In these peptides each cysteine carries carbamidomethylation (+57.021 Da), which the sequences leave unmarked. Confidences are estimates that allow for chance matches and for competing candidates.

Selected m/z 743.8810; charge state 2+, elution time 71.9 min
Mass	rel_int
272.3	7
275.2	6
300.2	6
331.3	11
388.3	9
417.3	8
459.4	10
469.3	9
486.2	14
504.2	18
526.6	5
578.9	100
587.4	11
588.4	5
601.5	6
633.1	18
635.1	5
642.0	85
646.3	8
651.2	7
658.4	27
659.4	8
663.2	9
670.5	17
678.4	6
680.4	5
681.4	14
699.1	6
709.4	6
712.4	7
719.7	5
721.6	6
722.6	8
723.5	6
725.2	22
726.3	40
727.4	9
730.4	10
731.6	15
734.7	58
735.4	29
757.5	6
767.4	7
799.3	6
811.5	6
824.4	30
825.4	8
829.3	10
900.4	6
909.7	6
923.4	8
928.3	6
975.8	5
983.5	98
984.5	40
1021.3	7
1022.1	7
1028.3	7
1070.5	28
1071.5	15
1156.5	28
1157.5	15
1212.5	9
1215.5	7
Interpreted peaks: y9 at 983.5 | y12²⁺ at 642.0 | precursor-H2O²⁺ at 734.7 | y9 13C at 984.5 | y10 at 1070.5 | y6 at 658.4 | y12-H2O²⁺ at 633.1 | b5 at 504.2 | y13²⁺ at 670.5 | y10 13C at 1071.5 | b5-H2O at 486.2 | y5 at 587.4 | b8 at 829.3 | b7 at 730.4 | y4 at 459.4 | y3 at 388.3 | b12 at 1212.5 | b4 at 417.3 | y6 13C at 659.4 | b7-H2O at 712.4 | b10 at 1028.3 | y7 at 757.5 | b9 at 900.4 | b8-H2O at 811.5 | y2 at 275.2 | y5 13C at 588.4
Peptide: FGPDSPEVAQAIQK (prob. 99%)
Mods: none | Molecular formula: C66H103N17O22 | Calculated mass: 1485.7464 Da | Error: +0.7 ppm | Matched intensity: 52% | Backbone bonds with an ion: 10 of 13 | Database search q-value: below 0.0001

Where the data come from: Species sampled: Magallana gigas. Sample details: material: gill mitochondria; extract: phosphoprotein-enriched mitochondrial proteins. The digestion used trypsin. These are CID spectra. Fragment m/z values are accurate only to about 0.5.